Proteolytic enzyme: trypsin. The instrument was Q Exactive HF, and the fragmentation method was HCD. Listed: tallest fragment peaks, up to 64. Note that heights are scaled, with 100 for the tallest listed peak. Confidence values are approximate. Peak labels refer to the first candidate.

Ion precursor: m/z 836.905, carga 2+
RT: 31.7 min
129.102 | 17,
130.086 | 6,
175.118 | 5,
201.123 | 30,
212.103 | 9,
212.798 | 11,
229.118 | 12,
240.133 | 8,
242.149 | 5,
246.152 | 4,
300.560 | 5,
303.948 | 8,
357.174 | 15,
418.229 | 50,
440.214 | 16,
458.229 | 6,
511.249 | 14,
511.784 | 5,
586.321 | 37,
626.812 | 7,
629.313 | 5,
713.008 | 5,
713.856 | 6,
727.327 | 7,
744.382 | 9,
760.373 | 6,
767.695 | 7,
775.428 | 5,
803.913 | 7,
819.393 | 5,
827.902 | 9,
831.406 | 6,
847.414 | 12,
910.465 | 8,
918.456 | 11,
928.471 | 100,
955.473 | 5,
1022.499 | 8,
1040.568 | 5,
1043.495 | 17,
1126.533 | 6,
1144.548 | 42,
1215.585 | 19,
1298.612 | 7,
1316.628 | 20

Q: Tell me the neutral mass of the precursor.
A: Neutral mass = 2 × (m/z − 1.00728) = 1671.795 Da.

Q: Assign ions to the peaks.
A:
m/z 129.10: y1-H2O
m/z 130.09: y1-NH3
m/z 201.12: a2
m/z 229.12: b2
m/z 242.15: LQ internal
m/z 357.17: b3
m/z 418.23: y4
m/z 440.21: b4-H2O
m/z 458.23: b4
m/z 511.25: b5-H2O
m/z 586.32: y6
m/z 727.33: b7-H2O
m/z 744.38: y8
m/z 827.90: prec-H2O^2
m/z 831.41: y9
m/z 910.47: y10-H2O
m/z 928.47: y10
m/z 1043.50: y11
m/z 1126.53: y12-H2O
m/z 1144.55: y12
m/z 1215.59: y13
m/z 1298.61: y14-H2O
m/z 1316.63: y14

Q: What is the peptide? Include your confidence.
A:
#1 DLQTATDPSGTPAPSSK (prob. 99%)

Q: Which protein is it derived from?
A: Perilipin-4 (Plin4, O88492), residues 47 to 63.

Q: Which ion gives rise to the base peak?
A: mz=928.471; ion=y10; description=the last 10 residues (PSGTPAPSSK), charge 1+

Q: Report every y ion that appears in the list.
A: y4, y6, y8, y9, y10, y11, y12, y13 and y14.

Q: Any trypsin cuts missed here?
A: Missed sites: 0.